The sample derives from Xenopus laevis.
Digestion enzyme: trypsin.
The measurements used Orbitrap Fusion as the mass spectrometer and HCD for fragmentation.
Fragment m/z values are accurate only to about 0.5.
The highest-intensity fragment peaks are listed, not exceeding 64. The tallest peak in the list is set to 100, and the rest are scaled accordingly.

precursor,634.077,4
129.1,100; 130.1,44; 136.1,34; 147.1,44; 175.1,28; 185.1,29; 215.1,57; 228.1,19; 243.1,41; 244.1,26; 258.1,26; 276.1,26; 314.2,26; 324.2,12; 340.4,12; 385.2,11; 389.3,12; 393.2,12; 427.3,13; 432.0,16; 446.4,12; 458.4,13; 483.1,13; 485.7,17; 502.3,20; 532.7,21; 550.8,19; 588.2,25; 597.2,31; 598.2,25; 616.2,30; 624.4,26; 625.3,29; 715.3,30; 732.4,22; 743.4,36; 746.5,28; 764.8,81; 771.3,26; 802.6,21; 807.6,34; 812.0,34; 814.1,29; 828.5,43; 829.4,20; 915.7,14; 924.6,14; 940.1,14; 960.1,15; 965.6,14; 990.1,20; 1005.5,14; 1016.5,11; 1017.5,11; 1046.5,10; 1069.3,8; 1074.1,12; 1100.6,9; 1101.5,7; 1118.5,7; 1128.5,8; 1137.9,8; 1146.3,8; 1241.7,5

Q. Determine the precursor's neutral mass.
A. The calculation (m/z − 1.00728) × 4 returns 2532.279 Da.

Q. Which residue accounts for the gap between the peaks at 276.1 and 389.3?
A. The gap is 113.2, which matches leucine or isoleucine (L/I), residue mass 113.1.

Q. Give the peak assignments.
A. y1 +K at 147.1 | y2 +E at 276.1 | y3 +I at 389.3 | y4 +L at 502.3 | y8 at 828.5 | y9 +H at 965.6 | y10 +Y at 1128.5 | y17^2 at 990.1 | y20^2 +ALQ at 1146.3 | y20^3 at 764.8 | y21^3 +E at 807.6 | b2 +IE at 243.1 | b3 +A at 314.2 | b4 +L at 427.3 | b16^2 at 924.6 | b18^2 +LA at 1016.5 | y1-H2O at 129.1 | y2-H2O at 258.1 | y20-NH3^2 at 1137.9 | b9-NH3 at 1005.5 | a2 at 215.1 | imm(Y) at 136.1 | y8 M+1 at 829.4

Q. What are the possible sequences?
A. IEALQTHDNHM[+15.9949]VYHAALALIEK
Reliability: 98%

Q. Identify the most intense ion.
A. m/z 129.1 represents y1-H2O, namely the last residue (K), charge 1+ after loss of water.